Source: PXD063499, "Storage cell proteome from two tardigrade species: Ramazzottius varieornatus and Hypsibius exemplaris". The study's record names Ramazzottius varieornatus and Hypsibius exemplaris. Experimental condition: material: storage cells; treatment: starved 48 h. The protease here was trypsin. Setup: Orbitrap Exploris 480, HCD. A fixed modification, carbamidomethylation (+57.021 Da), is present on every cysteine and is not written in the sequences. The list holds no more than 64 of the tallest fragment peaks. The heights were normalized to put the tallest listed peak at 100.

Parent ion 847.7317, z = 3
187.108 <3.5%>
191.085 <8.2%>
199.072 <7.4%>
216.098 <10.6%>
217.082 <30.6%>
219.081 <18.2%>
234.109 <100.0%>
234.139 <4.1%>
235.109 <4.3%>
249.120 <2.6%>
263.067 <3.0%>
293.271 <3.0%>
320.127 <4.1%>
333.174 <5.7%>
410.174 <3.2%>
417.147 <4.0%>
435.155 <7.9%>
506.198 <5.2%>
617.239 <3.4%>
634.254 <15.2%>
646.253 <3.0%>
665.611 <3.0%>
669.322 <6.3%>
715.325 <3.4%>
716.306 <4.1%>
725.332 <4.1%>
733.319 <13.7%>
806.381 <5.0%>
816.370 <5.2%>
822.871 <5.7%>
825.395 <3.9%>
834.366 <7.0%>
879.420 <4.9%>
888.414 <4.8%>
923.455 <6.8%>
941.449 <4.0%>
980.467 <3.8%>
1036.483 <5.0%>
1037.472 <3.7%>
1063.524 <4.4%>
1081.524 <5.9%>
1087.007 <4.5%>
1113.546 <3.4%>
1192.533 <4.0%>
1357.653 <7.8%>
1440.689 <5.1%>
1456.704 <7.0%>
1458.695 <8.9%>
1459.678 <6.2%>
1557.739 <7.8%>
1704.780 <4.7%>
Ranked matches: {"M[Oxidation]ATDAQVTFESAVGHTISGSTTVSQ": "90%"}
Modified residues: oxidation on M1; Precursor error: +1.3 ppm; Intensity explained: 63%; Backbone bonds with an ion: 10 of 24; Protein match: CAHS8 (RvY_03957-1, A0A1D1UQN2); Position in protein: 189-213; Taxon: Ramazzottius varieornatus
Fragment matches: y2 (234.109), y3 (333.174), b2 (219.081), b3 (320.127), b4 (435.155), b5 (506.198), b6 (634.254), b7 (733.319), b8 (834.366), b17²⁺ (888.414), y2-H2O (216.098), y2-NH3 (217.082), b4-H2O (417.147), b7-CH4SO (669.322), b8-H2O (816.370), b16-H2O²⁺ (822.871), b17-H2O²⁺ (879.420), a2 (191.085), int. VS (187.108)